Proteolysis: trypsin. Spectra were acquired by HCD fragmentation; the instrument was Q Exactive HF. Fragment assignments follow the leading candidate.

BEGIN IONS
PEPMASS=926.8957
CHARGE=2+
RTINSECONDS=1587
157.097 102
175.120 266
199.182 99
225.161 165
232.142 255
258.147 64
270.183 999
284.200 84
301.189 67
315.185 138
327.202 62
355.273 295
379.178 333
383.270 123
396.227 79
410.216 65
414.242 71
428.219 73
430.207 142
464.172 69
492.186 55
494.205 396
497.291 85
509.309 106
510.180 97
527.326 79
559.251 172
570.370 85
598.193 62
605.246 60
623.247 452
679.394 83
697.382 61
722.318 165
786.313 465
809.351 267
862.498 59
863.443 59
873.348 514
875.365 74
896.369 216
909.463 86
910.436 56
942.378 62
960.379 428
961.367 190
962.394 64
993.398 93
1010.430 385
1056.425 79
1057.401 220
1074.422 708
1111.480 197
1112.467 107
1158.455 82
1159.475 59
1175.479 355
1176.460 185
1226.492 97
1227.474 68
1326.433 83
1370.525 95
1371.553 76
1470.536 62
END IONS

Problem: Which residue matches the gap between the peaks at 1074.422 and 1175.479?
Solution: A difference of 101.057 is observed; it matches threonine (T), residue mass 101.048.

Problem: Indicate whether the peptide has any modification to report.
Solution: Yes, the peptide carries trioxidation on C7 and oxidation on M15.

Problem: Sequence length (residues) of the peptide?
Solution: The peptide has 17 residues.

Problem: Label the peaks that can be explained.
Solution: 175.120: y1 +R; 232.142: y2 +G; 379.178: y3 +M[Oxidation]; 494.205: y4 +D; 623.247: y5 +E; 786.313: y6 +Y; 873.348: y7 +S; 960.379: y8 +S; 1074.422: y9 +N; 1175.479: y10 +T; 1470.536: y13 +GSC[Trioxidation]; 157.097: b2 +VG; 270.183: b3 +L; 383.270: b4 +I; 527.326: b6 +GS; 430.207: y4-CH4SO; 559.251: y5-CH4SO; 605.246: y5-H2O; 722.318: y6-CH4SO; 809.351: y7-CH4SO; 942.378: y8-H2O; 1010.430: y9-CH4SO; 1057.401: y9-NH3; 1158.455: y10-NH3; 509.309: b6-H2O; 355.273: a4; 258.147: int(IGS); 284.200: int(GLI)

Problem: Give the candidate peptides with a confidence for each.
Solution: {"VGLIGSC[Trioxidation]TNSSYEDM[Oxidation]GR": 0.90}

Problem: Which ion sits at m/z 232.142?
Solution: Ion: y2. m/z: 232.142. Corresponds to the last 2 residues (GR), charge 1+.

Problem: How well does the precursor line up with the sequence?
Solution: Theoretical m/z = 926.8880, thus error = +8.3 ppm.

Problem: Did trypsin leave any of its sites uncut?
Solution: No, none.

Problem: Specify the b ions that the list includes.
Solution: b2, b3, b4 and b6.